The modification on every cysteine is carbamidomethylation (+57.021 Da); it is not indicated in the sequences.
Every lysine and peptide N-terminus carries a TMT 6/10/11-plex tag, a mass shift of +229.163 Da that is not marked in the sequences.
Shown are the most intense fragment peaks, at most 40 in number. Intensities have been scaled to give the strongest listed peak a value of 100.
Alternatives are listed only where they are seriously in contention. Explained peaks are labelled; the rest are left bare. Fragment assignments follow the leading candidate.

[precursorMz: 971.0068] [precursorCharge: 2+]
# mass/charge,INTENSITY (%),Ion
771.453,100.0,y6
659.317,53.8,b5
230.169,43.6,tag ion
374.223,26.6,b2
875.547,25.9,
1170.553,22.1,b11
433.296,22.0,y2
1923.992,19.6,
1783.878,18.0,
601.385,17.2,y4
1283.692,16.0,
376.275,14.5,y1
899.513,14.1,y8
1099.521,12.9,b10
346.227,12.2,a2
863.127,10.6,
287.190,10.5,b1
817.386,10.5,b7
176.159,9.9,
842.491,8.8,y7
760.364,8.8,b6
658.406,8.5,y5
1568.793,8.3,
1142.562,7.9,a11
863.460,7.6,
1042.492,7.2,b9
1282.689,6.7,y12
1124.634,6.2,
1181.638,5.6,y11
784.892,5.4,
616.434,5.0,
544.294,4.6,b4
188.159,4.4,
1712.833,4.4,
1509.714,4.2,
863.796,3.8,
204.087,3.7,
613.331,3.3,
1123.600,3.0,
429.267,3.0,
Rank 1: GSP[Oxidation]GDTGPQGAP[Oxidation]GPAGK
Est. probability: 75%
Competing matches: n/a
Precursor neutral mass: 1939.999 Da

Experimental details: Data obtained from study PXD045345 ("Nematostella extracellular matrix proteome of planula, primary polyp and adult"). Sample: Nematostella vectensis. Sample details: material: decellularized mesoglea (extracellular matrix). The peptides result from digestion with trypsin. What were the spectra measured on? Q Exactive.